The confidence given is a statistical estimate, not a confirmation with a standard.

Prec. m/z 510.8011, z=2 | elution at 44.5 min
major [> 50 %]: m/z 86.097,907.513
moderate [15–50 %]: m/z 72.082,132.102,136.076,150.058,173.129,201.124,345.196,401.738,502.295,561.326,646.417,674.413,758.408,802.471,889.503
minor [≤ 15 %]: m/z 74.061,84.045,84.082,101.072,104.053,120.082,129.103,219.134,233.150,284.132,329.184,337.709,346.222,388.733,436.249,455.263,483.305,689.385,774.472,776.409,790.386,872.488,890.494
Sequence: IPRHGLQSL
Confidence: high, 99%
PTMs: none | Chemical formula: C45H77N15O12 | Theoretical neutral mass: 1019.5876 Da | Explained intensity: 68% | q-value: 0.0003 | Measured neutral mass: 1019.588 Da
Ion assignments: 84.045 -> immonium Q-NH3, 86.097 -> immonium L/I, 101.072 -> immonium Q, 132.102 -> y1, 201.124 -> y2-H2O, 219.134 -> y2, 329.184 -> y3-H2O, 337.709 -> b6^2+, 401.738 -> b7^2+, 436.249 -> b8-H2O^2+, 502.295 -> prec-NH3^2+, 561.326 -> b5, 646.417 -> a6, 674.413 -> b6, 689.385 -> internal PRHGLQ, 774.472 -> a7, 802.471 -> b7, 889.503 -> b8, 890.494 -> y8-NH3, 907.513 -> y8

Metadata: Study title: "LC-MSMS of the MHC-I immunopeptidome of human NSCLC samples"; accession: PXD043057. Sampled organism(s): Homo sapiens. Sample details: material: lung tumor tissue; clinical group: non-small cell lung carcinoma; extract: MHC class I immunoprecipitation (W6/32), eluted peptides. The experiment did not involve protease digestion of the sample. The mass spectrometer used for acquisition was orbitrap.